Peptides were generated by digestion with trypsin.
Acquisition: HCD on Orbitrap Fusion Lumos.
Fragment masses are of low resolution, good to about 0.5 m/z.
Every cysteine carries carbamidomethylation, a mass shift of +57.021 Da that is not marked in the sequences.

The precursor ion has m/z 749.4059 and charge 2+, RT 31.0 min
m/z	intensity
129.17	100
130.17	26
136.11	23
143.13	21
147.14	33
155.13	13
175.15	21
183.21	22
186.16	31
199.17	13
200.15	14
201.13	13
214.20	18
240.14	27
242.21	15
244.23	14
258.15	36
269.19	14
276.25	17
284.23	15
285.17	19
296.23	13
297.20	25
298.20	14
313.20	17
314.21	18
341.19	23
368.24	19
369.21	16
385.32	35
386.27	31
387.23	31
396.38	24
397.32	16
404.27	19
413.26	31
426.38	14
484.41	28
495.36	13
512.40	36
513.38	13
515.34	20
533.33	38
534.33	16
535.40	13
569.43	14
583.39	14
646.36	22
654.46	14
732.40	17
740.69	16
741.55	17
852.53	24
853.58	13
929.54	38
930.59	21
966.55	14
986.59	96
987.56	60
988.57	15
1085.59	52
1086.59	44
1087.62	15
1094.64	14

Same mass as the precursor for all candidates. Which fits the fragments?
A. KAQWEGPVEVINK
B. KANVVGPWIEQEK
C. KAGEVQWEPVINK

The answer is KANVVGPWIEQEK, option B.

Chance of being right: 99%
Peak identities: 129.17 -> y(1)-H2O+ | 147.14 -> y(1)+ | 183.21 -> b(2)-NH3+ | 200.15 -> b(2)+ | 258.15 -> y(2)-H2O+ | 276.25 -> y(2)+ | 296.23 -> b(3)-H2O+ | 297.20 -> b(3)-NH3+ | 314.21 -> b(3)+ | 385.32 -> a(4)+ | 404.27 -> y(3)+ | 413.26 -> b(4)+ | 484.41 -> a(5)+ | 495.36 -> b(5)-NH3+ | 512.40 -> b(5)+ | 513.38 -> b(5)+ iso1 | 515.34 -> y(4)-H2O+ | 533.33 -> y(4)+ | 534.33 -> y(4)+ iso1 | 569.43 -> b(6)+ | 646.36 -> y(5)+ | 740.69 -> prec-H2O++ | 852.53 -> b(8)+ | 853.58 -> b(8)+ iso1 | 929.54 -> y(7)+ | 930.59 -> y(7)+ iso1 | 986.59 -> y(8)+ | 987.56 -> y(8)+ iso1 | 1085.59 -> y(9)+ | 1086.59 -> y(9)+ iso1 | 1094.64 -> b(10)+